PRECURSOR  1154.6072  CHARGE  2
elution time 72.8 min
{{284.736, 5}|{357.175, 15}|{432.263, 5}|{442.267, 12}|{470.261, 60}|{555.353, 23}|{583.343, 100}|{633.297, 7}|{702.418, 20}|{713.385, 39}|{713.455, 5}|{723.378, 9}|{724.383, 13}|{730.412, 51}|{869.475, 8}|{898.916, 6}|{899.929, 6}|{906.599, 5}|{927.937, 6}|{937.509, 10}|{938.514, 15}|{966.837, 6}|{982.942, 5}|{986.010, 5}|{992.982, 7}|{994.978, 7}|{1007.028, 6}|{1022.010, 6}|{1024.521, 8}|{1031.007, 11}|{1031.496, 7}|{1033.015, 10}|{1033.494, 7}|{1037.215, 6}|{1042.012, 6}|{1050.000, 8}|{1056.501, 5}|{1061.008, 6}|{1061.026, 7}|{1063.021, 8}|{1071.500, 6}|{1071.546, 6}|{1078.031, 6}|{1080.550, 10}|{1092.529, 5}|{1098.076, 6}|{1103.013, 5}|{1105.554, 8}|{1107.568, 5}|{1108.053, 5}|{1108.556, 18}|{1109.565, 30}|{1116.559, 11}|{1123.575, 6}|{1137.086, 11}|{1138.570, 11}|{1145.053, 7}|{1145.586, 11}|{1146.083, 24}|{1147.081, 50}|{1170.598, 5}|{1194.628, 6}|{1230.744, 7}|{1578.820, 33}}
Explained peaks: 432.263: y4 | 723.378: y7 | 937.509: y9 | 1123.575: y11 | 1578.820: y16 | 357.175: b3 | 470.261: b4 | 583.343: b5 | 730.412: b6 | 1105.554: y11-H2O | 442.267: a4 | 555.353: a5 | 702.418: a6
Interpretation: (+57.02)-LGELLFPSSLAGETLGSFSGLR - 40%; else something else - 60%

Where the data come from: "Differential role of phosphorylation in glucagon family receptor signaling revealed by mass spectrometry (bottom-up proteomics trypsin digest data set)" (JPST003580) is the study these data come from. The sample derives from Homo sapiens. The sample: strain: FreeStyle 293-F; material: cells; treatment: biotinylated GCGR antagonist; dose: 1 µM; time: 10 min. The protein sample was treated with trypsin for digestion.